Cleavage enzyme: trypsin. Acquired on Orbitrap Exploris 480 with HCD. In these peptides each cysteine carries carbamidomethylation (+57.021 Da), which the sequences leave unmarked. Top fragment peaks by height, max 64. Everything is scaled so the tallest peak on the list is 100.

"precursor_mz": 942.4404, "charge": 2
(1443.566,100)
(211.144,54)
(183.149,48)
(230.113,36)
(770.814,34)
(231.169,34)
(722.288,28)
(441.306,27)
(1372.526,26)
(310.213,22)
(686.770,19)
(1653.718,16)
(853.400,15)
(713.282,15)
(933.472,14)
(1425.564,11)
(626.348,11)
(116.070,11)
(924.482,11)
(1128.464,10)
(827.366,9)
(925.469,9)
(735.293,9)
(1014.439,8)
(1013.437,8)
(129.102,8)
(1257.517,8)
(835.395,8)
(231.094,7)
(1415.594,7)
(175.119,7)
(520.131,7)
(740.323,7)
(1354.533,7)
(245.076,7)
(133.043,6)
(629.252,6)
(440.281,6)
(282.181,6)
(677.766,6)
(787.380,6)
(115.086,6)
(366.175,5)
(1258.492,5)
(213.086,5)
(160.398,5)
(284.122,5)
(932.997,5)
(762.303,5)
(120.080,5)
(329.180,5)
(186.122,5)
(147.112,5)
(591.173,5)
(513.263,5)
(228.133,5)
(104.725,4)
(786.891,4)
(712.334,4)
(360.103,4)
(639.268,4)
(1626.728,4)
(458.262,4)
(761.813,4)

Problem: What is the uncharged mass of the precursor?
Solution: 1882.866 Da, from (m/z − 1.00728) × 2.

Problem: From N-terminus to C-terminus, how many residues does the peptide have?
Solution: Its length is 17 residues.

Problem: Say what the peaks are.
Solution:
231.169	y2
441.306	y4
366.175	b3
639.268	b6
740.323	b7
853.400	b8
1013.437	b9
1128.464	b10
1257.517	b11
629.252	b11++
1372.526	b12
686.770	b12++
1443.566	b13
722.288	b13++
770.814	b14++
1653.718	b15
827.366	b15++
835.395	b8-H2O
1354.533	b12-H2O
677.766	b12-H2O++
1425.564	b13-H2O
713.282	b13-H2O++
761.813	b14-H2O++
183.149	PI-CO internal
211.144	PI internal
245.076	DE internal
282.181	API internal
284.122	DAP internal
310.213	PIV internal
360.103	DED internal
520.131	CDED internal
133.043	immonium C(cam)
1014.439	b9 isotope

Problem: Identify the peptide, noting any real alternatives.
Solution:
#1 DIHTGDTLCDEDAPIVL [0.99]